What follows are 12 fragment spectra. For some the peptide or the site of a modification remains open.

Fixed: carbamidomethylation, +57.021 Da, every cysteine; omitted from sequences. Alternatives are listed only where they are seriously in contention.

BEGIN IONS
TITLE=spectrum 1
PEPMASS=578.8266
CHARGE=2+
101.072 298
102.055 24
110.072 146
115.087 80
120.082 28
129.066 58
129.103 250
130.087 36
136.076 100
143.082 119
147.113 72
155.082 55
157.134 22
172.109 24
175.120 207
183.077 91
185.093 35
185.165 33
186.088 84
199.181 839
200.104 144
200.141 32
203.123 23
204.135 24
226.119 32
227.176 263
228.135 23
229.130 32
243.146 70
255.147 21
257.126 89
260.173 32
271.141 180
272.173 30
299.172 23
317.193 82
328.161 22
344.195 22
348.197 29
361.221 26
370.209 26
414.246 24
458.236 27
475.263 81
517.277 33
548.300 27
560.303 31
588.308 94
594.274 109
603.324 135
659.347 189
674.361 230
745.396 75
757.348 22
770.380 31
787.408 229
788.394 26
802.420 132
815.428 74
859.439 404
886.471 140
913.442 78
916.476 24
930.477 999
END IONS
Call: LIAGGAAQNTAR(me), fair
Marked peaks: 101.072 is Q immonium, 115.087 is AA-CO internal, 129.066 is AG internal, 143.082 is AA internal, 172.109 is y1-NH3, 186.088 is AGG internal, 199.181 is a2, 200.104 is AQ internal, 227.176 is b2, 243.146 is y2-NH3, 257.126 is AGGA internal, 260.173 is y2, 271.141 is AAQ internal, 299.172 is IAGG internal, 328.161 is GAAQ internal, 344.195 is y3-NH3, 361.221 is y3, 458.236 is y4-NH3, 475.263 is y4, 603.324 is y5, 674.361 is y6, 745.396 is y7, 802.420 is y8, 859.439 is y9, 930.477 is y10

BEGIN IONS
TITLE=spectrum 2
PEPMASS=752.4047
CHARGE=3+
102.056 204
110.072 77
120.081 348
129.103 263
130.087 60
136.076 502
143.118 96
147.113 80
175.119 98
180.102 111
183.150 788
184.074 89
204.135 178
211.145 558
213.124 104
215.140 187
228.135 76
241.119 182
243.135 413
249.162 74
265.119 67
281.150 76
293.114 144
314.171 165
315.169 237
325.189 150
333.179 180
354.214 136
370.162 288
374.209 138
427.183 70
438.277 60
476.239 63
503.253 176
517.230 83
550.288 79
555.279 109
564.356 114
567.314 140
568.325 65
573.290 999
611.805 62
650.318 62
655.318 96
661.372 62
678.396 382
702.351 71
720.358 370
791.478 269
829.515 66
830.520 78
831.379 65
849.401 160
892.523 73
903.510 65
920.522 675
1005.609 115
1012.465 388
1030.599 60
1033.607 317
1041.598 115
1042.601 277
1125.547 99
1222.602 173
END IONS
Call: KGPAPLNLEIPLYEFPE(me)EGK, good
Modifications: methylation on E17
Precursor error: +1.7 ppm
Explained intensity: 85%
Cleavages seen: 15 of 19
Marked peaks: 102.056 is E immonium, 120.081 is F immonium, 129.103 is y1-H2O, 130.087 is y1-NH3, 136.076 is Y immonium, 147.113 is y1, 183.150 is PL-CO internal, 204.135 is y2, 211.145 is PL internal, 213.124 is PE(me)-CO internal, 215.140 is LE-CO internal, 228.135 is LN internal, 241.119 is PE(me) internal, 243.135 is LE internal, 265.119 is YE-CO internal, 293.114 is YE internal, 315.169 is y3-H2O, 325.189 is PLN internal, 333.179 is y3, 354.214 is b4, 370.162 is PE(me)E internal, 374.209 is PLY internal, 427.183 is PE(me)EG internal, 476.239 is y4, 503.253 is PLYE internal, 517.230 is EFPE(me) internal, 555.279 is y5-H2O, 564.356 is b6, 567.314 is PLNLE internal, 573.290 is y5, 611.805 is y10²⁺, 650.318 is PLYEF internal, 661.372 is b7-NH3, 678.396 is b7, 702.351 is y6-H2O, 720.358 is y6, 791.478 is b8, 849.401 is y7, 892.523 is a9, 920.522 is b9, 1005.609 is a10, 1012.465 is y8, 1033.607 is b10, 1125.547 is y9, 1222.602 is y10

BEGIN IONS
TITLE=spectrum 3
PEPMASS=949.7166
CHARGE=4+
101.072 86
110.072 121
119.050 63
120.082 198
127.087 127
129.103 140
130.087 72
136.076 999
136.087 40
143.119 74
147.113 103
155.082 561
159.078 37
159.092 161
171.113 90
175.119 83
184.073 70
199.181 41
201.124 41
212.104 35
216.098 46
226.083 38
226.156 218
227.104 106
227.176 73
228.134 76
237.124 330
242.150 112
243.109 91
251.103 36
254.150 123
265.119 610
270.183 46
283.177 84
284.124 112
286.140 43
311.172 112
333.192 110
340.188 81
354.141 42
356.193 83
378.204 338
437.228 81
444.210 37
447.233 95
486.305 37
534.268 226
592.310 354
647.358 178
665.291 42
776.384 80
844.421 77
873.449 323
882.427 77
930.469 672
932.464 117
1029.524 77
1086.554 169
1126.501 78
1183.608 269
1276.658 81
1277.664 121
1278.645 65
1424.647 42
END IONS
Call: TYILQNQYGQIEDTHSISAGLDYPGVGPELSNWK isolated at M+2, fair; alternatively TYILQN(deam)QYGQIEDTHSISAGLDYPGVGPELSNWK isolated at M+1, speculative
The extra dalton could be deamidation or an isotope peak.
Marked peaks under the best match: 101.072 is Q immonium, 110.072 is H immonium, 127.087 is PG-CO internal, 129.103 is y1-H2O, 130.087 is y1-NH3, 136.076 is Y immonium, 143.119 is GL-CO internal, 147.113 is y1, 155.082 is PG internal, 159.078 is SA internal, 159.092 is W immonium, 171.113 is GL internal, 199.181 is IL-CO internal, 201.124 is SI internal, 216.098 is SAG internal, 227.104 is PE internal, 227.176 is IL internal, 237.124 is a2, 242.150 is LQ internal, 243.109 is QN internal, 254.150 is PGV internal, 265.119 is b2, 284.124 is GPE internal, 286.140 is GLD internal, 311.172 is PGVG internal, 333.192 is y2, 340.188 is PEL internal, 354.141 is DTH internal, 356.193 is LQN internal, 378.204 is b3, 437.228 is y7²⁺, 444.210 is ELSN internal, 447.233 is y3, 534.268 is y4, 592.310 is y11²⁺, 647.358 is y5, 844.421 is b7-NH3, 873.449 is y7, 930.469 is y8, 1086.554 is y10, 1183.608 is y11

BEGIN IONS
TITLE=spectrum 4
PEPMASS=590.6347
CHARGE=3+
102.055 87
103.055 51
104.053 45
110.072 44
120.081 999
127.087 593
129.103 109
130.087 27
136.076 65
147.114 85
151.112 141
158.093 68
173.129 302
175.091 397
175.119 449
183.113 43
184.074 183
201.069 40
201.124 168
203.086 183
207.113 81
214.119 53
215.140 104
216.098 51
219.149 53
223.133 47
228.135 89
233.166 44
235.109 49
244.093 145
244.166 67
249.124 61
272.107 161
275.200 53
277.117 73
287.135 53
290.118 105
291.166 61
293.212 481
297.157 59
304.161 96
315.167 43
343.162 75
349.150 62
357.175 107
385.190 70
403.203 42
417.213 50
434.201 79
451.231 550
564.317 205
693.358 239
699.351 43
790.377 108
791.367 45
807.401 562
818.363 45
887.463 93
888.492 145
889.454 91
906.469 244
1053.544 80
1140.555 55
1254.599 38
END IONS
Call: not identified

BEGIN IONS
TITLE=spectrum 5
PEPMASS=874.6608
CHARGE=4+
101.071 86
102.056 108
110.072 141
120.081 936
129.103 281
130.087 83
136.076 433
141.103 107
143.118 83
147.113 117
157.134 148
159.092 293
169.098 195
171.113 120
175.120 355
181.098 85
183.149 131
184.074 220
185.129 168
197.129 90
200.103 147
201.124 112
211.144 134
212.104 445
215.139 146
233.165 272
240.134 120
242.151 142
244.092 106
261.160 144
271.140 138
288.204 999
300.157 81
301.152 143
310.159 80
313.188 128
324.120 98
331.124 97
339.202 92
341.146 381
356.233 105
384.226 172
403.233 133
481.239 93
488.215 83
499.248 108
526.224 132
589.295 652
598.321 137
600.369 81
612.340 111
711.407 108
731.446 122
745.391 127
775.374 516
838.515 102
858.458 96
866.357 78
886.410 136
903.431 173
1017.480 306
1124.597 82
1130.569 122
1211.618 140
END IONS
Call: IAGAALDVFPNEPAAN(deam)GDYFTNDLNQWGEDLR isolated at M+1, tentative; alternatively IAGAALDVFPNEPAANGDYFTNDLNQWGEDLR isolated at M+2, speculative; alternatively IAGAALDVFPN(deam)EPAANGDYFTNDLNQWGEDLR isolated at M+1, speculative
The extra dalton could be deamidation or an isotope peak.
Marked peaks under the best match: 101.071 is Q immonium, 102.056 is E immonium, 120.081 is F immonium, 136.076 is Y immonium, 141.103 is PA-CO internal, 157.134 is a2, 159.092 is W immonium, 169.098 is PA internal, 175.120 is y1, 185.129 is b2, 200.103 is AGA internal, 212.104 is PN internal, 240.134 is PAA internal, 242.151 is b3, 244.092 is NE internal, 271.140 is AGAA internal, 288.204 is y2, 300.157 is ALD internal, 313.188 is b4, 331.124 is TND internal, 341.146 is PNE internal, 356.233 is a5, 384.226 is b5, 403.233 is y3, 488.215 is FPNE internal, 589.295 is y5, 612.340 is b7, 711.407 is b8, 775.374 is y6, 886.410 is y7-NH3, 903.431 is y7, 1017.480 is y8, 1130.569 is y9

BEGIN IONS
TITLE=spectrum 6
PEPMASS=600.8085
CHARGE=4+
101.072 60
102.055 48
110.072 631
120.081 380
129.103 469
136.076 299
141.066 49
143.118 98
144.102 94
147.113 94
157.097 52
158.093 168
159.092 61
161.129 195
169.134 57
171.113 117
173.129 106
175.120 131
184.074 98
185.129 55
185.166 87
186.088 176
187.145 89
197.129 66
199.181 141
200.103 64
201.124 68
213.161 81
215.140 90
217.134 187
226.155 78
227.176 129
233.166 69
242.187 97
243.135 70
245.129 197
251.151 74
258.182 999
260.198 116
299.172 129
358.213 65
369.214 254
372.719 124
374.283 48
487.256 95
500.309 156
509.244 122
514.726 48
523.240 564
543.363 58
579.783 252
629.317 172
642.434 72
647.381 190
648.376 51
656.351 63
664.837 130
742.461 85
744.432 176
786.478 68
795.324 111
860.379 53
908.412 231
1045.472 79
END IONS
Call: NAIEHDDIHIVAVNDPFIEPK(me), tentative; alternatively NAIEHDDIHIVAVNDPFIE(me)PK, speculative
The fragments leave the site open.
Marked peaks under the best match: 102.055 is E immonium, 110.072 is H immonium, 120.081 is F immonium, 143.118 is y1-H2O, 144.102 is y1-NH3, 158.093 is a2, 161.129 is y1, 171.113 is VA internal, 185.129 is AI internal, 185.166 is IV-CO internal, 186.088 is b2, 213.161 is IV internal, 215.140 is IE-CO internal, 217.134 is PF-CO internal, 243.135 is IE internal, 245.129 is PF internal, 251.151 is IH internal, 258.182 is y2, 299.172 is b3, 358.213 is PFI internal, 369.214 is y3-H2O, 372.719 is y6²⁺, 487.256 is y8²⁺, 500.309 is y4, 514.726 is b9-NH3²⁺, 523.240 is b9²⁺, 579.783 is b10²⁺, 629.317 is b11²⁺, 647.381 is y5, 664.837 is b12²⁺, 744.432 is y6, 795.324 is b7, 908.412 is b8, 1045.472 is b9

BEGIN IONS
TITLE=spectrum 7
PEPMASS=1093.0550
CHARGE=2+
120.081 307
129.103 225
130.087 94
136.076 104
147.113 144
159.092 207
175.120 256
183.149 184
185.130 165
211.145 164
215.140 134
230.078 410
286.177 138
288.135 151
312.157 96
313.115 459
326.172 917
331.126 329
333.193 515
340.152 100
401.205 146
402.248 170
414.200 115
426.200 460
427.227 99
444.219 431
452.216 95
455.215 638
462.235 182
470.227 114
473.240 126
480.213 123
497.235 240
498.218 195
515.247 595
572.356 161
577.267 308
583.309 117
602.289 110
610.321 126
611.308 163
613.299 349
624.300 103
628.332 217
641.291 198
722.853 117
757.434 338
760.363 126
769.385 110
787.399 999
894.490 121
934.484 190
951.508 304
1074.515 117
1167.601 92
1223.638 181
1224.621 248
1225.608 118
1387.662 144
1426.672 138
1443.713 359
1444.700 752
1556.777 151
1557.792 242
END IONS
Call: NDTLALIGYGSQ(deam)GHGQGLNLR, good
Modifications: deamidation on Q12
Precursor error: +1.4 ppm
Explained intensity: 46%
Cleavages seen: 14 of 20
Marked peaks: 136.076 is Y immonium, 175.120 is y1, 185.130 is LA internal, 215.140 is TL internal, 230.078 is b2, 286.177 is TLA internal, 313.115 is b3-H2O, 331.126 is b3, 401.205 is DTLA internal, 402.248 is y3, 426.200 is b4-H2O, 497.235 is b5-H2O, 498.218 is b5-NH3, 515.247 is b5, 572.356 is y5, 610.321 is b6-H2O, 611.308 is b6-NH3, 628.332 is b6, 722.853 is y14²⁺, 757.434 is y7, 894.490 is y8, 934.484 is y9-NH3, 951.508 is y9, 1167.601 is y11, 1224.621 is y12, 1387.662 is y13, 1426.672 is y14-H2O, 1444.700 is y14, 1557.792 is y15

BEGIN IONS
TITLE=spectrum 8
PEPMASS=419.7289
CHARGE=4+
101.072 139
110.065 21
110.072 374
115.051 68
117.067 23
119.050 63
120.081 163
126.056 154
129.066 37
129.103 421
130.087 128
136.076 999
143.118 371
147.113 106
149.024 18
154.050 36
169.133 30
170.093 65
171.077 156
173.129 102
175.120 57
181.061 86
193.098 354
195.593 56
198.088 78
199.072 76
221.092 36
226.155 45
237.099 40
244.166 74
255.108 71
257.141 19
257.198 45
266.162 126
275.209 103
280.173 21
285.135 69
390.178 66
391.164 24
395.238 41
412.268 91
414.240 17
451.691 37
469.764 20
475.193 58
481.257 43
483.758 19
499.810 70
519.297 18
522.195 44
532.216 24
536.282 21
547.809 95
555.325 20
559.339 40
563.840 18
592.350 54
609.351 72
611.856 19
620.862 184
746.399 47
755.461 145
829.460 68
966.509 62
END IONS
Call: QSGYGGQTK(me)PVFHKK, good
Modifications: methylation on K9
Precursor error: +1.4 ppm
Explained intensity: 71%
Cleavages seen: 9 of 14
Marked peaks: 101.072 is a1, 110.072 is H immonium, 115.051 is GG internal, 120.081 is F immonium, 129.103 is y1-H2O, 130.087 is y1-NH3, 136.076 is Y immonium, 147.113 is y1, 193.098 is GY-CO internal, 198.088 is b2-H2O, 199.072 is b2-NH3, 221.092 is GY internal, 226.155 is TK(me)-H2O internal, 244.166 is TK(me) internal, 255.108 is b3-H2O, 257.141 is FH-CO internal, 257.198 is y2-H2O, 266.162 is HK internal, 275.209 is y2, 280.173 is y4²⁺, 285.135 is FH internal, 395.238 is y10³⁺, 412.268 is y3, 414.240 is y11³⁺, 475.193 is b5-H2O, 481.257 is PVFH internal, 499.810 is y8²⁺, 532.216 is b6-H2O, 555.325 is y9-NH3²⁺, 559.339 is y4, 563.840 is y9²⁺, 592.350 is y10²⁺, 609.351 is PVFHK internal, 611.856 is y11-H2O²⁺, 620.862 is y11²⁺, 755.461 is y6

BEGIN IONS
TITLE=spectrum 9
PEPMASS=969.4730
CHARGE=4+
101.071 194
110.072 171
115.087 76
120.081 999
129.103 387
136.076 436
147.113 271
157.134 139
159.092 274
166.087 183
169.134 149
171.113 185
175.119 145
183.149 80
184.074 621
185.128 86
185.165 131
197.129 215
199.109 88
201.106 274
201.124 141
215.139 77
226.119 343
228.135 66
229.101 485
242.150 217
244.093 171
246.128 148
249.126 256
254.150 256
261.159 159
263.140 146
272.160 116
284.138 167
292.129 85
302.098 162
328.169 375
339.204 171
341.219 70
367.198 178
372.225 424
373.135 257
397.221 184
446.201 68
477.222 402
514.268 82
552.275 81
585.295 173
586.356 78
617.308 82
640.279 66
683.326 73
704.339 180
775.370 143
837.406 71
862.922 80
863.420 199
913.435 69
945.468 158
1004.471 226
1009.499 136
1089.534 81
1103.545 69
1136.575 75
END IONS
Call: IGGPDHSPTAAVFDLGGGSTQIVFEPTFEGLASGGMPQK isolated at M+2, fair; alternatively IGGPDHSPTAAVFDLGGGSTQ(deam)IVFEPTFEGLASGGMPQK isolated at M+1, speculative
The extra dalton could be deamidation or an isotope peak.
Marked peaks under the best match: 101.071 is Q immonium, 110.072 is H immonium, 120.081 is F immonium, 129.103 is y1-H2O, 147.113 is y1, 171.113 is b2, 228.135 is b3, 242.150 is AAV internal, 254.150 is LAS-H2O internal, 272.160 is LAS internal, 341.219 is QIV internal, 372.225 is y3, 552.275 is b12²⁺, 617.308 is y6, 683.326 is b14²⁺, 704.339 is y7, 775.370 is y8, 945.468 is y10, 1004.471 is b11, 1009.499 is y19-H2O²⁺, 1089.534 is b23²⁺, 1103.545 is b12

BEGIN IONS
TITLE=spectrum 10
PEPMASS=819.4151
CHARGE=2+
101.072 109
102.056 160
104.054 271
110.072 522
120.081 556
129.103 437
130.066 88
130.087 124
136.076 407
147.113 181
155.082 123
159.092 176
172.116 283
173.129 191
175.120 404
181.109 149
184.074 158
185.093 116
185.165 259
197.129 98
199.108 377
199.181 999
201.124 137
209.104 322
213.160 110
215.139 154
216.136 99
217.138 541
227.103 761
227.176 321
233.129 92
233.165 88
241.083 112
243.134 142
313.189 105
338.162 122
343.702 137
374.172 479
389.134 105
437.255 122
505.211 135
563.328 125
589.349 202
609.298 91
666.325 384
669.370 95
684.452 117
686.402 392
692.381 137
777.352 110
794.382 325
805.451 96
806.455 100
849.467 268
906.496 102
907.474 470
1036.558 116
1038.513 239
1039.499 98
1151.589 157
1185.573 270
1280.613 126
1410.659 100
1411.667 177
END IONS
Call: unassigned

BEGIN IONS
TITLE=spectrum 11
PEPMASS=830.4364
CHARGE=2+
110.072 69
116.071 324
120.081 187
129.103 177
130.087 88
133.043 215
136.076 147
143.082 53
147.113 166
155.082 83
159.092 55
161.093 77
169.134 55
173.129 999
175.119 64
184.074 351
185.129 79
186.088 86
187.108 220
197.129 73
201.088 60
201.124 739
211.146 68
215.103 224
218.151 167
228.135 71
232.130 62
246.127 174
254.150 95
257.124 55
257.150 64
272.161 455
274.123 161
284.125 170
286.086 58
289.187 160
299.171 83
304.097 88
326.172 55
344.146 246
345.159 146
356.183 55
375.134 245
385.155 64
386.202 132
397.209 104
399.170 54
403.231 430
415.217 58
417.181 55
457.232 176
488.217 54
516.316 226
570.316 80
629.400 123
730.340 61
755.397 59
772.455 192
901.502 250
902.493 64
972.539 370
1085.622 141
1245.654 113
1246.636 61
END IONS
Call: SIAE(me)CLAEE(me)LINAAK, good
Modifications: methylation on E4 and methylation on E9
Precursor error: +2.0 ppm
Explained intensity: 77%
Cleavages seen: 13 of 14
Marked peaks: 129.103 is y1-H2O, 130.087 is y1-NH3, 133.043 is C(cam) immonium, 143.082 is AA internal, 147.113 is y1, 173.129 is a2, 185.129 is IA internal, 186.088 is NA internal, 187.108 is AE(me)-CO internal, 201.088 is AE internal, 201.124 is b2, 215.103 is AE(me) internal, 218.151 is y2, 228.135 is IN internal, 246.127 is CL-CO internal, 254.150 is b3-H2O, 257.124 is NAA internal, 257.150 is E(me)L internal, 272.161 is b3, 274.123 is CL internal, 286.086 is E(me)C-H2O internal, 289.187 is y3, 299.171 is INA internal, 304.097 is E(me)C internal, 344.146 is AEE(me) internal, 345.159 is CLA internal, 375.134 is AE(me)C internal, 386.202 is y4-NH3, 397.209 is b4-H2O, 399.170 is E(me)CL-H2O internal, 403.231 is y4, 415.217 is b4, 417.181 is E(me)CL internal, 457.232 is LAEE(me) internal, 488.217 is IAE(me)C internal, 516.316 is y5, 629.400 is y6, 772.455 is y7, 901.502 is y8, 972.539 is y9, 1085.622 is y10, 1245.654 is y11

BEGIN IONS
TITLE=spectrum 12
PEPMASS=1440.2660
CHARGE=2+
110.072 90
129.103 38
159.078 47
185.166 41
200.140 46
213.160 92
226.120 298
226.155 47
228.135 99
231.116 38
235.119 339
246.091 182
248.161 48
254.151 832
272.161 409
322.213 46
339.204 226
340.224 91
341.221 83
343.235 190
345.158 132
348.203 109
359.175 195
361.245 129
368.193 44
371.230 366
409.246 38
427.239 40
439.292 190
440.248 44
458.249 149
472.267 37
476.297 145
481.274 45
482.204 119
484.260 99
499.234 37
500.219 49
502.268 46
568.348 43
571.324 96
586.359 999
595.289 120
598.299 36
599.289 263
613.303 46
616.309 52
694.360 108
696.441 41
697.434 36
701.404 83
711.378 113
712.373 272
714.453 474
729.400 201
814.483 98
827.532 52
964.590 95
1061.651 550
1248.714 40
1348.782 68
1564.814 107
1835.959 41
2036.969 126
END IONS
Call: GTIVMNLLSDAAQSETWPHIKPQITK isolated at M+1, fair; alternatively GTIVMNLLSDAAQ(deam)SETWPHIKPQITK, speculative
The extra dalton could be deamidation or an isotope peak.
Marked peaks under the best match: 110.072 is H immonium, 129.103 is y1-H2O, 159.078 is b2, 185.166 is IV-CO internal, 200.140 is NL-CO internal, 213.160 is IV internal, 226.120 is PQ internal, 226.155 is KP internal, 228.135 is NL internal, 231.116 is VM internal, 235.119 is PH internal, 246.091 is MN internal, 248.161 is y2, 254.151 is b3-H2O, 272.161 is b3, 339.204 is PQI internal, 341.221 is NLL internal, 343.235 is y3-H2O, 345.158 is VMN internal, 348.203 is PHI internal, 359.175 is MNL internal, 361.245 is y3, 371.230 is b4, 440.248 is PQIT internal, 476.297 is PHIK internal, 484.260 is b5-H2O, 502.268 is b5, 568.348 is y5-H2O, 586.359 is y5, 598.299 is b6-H2O, 599.289 is b6-NH3, 616.309 is b6, 696.441 is y6-H2O, 697.434 is y6-NH3, 701.404 is a7, 711.378 is b7-H2O, 712.373 is b7-NH3, 714.453 is y6, 729.400 is b7, 827.532 is y7, 964.590 is y8, 1061.651 is y9, 1348.782 is y11

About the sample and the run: Organism: Neurospora crassa. Recorded for this sample: strain: FGSC 2489; genotype: wild type; medium: Vogel's salts, pre-grown on 2% sucrose; treatment: cellobiose; dose: 0.5%; time: 2 minute. The digestion used trypsin. The experiment used Q Exactive as its mass spectrometer.